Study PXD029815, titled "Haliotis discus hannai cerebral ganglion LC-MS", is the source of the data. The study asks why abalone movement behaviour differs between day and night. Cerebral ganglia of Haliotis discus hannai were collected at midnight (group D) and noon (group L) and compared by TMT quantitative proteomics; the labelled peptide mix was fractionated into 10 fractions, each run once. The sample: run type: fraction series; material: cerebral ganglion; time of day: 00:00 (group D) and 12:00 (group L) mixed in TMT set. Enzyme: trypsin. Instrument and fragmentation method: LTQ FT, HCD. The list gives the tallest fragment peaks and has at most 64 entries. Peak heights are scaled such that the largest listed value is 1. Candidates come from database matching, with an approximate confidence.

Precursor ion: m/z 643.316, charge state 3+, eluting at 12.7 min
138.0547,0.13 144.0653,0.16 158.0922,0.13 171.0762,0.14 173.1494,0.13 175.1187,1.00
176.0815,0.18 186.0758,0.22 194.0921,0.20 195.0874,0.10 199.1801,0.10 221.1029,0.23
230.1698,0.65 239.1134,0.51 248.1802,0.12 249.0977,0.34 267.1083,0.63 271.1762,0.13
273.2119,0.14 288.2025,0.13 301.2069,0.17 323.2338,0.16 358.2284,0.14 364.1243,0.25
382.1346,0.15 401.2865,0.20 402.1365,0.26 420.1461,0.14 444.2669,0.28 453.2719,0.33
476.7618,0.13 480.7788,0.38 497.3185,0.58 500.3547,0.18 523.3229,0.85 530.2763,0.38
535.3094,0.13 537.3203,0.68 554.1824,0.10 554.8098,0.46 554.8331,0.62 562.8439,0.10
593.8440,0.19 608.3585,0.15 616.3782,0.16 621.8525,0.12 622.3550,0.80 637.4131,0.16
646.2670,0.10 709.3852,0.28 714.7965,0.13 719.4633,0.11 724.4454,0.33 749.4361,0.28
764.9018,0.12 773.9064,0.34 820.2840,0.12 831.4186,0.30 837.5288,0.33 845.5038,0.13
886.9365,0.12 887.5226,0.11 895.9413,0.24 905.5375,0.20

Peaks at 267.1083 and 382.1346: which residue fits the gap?
With a residue mass of 115.0269, aspartate (D) matches the gap of 115.0263.

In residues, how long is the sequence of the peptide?
16 amino acid residues.

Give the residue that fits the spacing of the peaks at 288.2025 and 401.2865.
A gap of 113.0840 fits leucine or isoleucine (L/I), residue mass 113.0841.

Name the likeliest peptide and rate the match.
HEDEGHDDRLSHVLIR
Posterior probability: 99%

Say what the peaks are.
[(175.1187, "y1 +R"), (288.2025, "y2 +I"), (401.2865, "y3 +L"), (500.3547, "y4 +V"), (637.4131, "y5 +H"), (724.4454, "y6 +S"), (837.5288, "y7 +L"), (497.3185, "y8++ +R"), (554.8331, "y9++ +D"), (709.3852, "y12++ +GHD"), (773.9064, "y13++ +E"), (831.4186, "y14++ +D"), (895.9413, "y15++ +E"), (267.1083, "b2 +HE"), (382.1346, "b3 +D"), (820.2840, "b7"), (646.2670, "b11++"), (714.7965, "b12++ +H"), (158.0922, "y1-NH3"), (271.1762, "y2-NH3"), (764.9018, "y13-H2O++"), (886.9365, "y15-H2O++"), (249.0977, "b2-H2O"), (364.1243, "b3-H2O"), (239.1134, "a2"), (195.0874, "internal GH")]